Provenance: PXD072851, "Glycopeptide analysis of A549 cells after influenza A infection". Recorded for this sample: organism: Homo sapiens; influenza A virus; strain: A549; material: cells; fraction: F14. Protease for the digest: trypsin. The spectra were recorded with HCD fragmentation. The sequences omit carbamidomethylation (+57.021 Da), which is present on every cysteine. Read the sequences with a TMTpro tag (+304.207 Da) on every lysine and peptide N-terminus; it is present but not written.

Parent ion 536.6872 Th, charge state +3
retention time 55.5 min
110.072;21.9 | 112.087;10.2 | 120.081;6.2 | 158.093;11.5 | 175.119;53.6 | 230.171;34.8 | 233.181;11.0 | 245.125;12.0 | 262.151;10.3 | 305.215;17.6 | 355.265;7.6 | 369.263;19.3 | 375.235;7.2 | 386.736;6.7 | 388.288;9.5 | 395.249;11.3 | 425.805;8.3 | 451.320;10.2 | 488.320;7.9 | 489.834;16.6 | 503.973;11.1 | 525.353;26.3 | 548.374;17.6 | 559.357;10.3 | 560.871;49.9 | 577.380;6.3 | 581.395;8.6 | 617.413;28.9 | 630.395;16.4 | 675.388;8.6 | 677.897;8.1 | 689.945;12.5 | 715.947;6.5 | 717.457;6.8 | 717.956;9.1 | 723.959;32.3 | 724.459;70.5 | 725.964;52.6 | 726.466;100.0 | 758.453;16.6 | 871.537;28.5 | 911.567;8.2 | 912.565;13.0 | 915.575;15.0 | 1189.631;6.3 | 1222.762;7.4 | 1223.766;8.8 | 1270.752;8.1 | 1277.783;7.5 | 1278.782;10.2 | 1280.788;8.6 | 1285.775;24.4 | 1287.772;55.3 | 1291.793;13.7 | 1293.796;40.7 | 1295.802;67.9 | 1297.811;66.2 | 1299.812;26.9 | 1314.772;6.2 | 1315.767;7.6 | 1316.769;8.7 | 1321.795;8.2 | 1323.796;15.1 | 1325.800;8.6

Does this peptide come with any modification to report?
No modifications to list.

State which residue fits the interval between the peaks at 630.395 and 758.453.
With a residue mass of 128.059, glutamine (Q) matches the gap of 128.058.

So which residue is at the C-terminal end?
Arginine (R)

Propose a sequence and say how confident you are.
KLQAALISR (high)

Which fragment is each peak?
- immonium R-NH3, 112.087
- y1-NH3+, 158.093
- y1+, 175.119
- y2-NH3+, 245.125
- y2+, 262.151
- cleaved tag, 305.215
- b1++, 369.263
- y3+, 375.235
- b2++, 425.805
- y4+, 488.320
- b3++, 489.834
- b4++, 525.353
- y5+, 559.357
- b5++, 560.871
- b6++, 617.413
- y6+, 630.395
- y7+, 758.453
- y8+, 871.537

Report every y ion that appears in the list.
y1, y2, y3, y4, y5, y6, y7 and y8.